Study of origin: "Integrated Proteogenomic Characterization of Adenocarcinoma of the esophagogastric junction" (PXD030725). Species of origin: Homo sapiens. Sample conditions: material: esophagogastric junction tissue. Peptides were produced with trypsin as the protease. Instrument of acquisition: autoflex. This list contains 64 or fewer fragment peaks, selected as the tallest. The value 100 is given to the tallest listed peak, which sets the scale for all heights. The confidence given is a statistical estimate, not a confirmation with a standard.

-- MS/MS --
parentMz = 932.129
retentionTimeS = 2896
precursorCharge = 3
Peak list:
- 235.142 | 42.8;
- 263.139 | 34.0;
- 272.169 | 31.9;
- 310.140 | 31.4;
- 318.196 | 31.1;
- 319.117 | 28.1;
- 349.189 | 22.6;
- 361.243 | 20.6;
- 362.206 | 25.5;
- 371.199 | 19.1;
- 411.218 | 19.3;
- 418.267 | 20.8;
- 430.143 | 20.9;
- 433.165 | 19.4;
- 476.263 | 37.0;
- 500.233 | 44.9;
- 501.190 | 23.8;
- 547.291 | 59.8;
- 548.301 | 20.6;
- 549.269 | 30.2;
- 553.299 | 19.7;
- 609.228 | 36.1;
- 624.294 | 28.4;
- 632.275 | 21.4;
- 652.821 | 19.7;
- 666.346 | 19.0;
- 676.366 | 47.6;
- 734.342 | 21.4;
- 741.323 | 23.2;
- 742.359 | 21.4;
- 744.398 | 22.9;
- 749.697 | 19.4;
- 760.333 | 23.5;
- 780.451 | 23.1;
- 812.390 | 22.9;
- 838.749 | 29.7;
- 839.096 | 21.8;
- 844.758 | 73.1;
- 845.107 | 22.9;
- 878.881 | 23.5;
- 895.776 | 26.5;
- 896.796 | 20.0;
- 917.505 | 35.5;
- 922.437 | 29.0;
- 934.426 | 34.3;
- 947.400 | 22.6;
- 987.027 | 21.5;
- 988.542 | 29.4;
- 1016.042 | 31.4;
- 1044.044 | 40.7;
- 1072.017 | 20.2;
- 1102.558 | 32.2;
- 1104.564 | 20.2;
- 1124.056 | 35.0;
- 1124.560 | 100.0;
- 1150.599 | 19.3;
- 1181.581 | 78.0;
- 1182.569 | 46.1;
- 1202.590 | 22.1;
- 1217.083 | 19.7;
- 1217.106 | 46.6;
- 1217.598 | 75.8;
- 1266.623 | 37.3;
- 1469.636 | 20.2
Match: YVVADC[+57.0215]GGGTVDLTVHQLEQPHGTLK (fairly high)
PTMs: carbamidomethylation on C6
Elemental formula: C121H192N34O40S
Monoisotopic mass: 2793.3756 Da
Intensity explained: 32%
Bond coverage: 12 of 25
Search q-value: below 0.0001
From protein: Heat shock 70 kDa protein 12B (HSPA12B, Q96MM6)
Position in protein: 316-341
Order not fixed by the main ion series: Y1-V2, G9-L13, T14-H16, Q17-E19, P21-H22, T24-K26
Identified fragments:
| m/z | ion |
|---|---|
| 361.243 | y3 |
| 418.267 | y4 |
| 780.451 | y7 |
| 1150.599 | y10 |
| 744.398 | y13 2+ |
| 987.027 | y18 2+ |
| 1044.044 | y20 2+ |
| 1124.056 | y21 2+ |
| 1181.581 | y22 2+ |
| 1217.106 | y23 2+ |
| 1266.623 | y24 2+ |
| 844.758 | y24 3+ |
| 263.139 | b2 |
| 362.206 | b3 |
| 1072.017 | b20 2+ |
| 1217.598 | b23 2+ |
| 235.142 | a2 |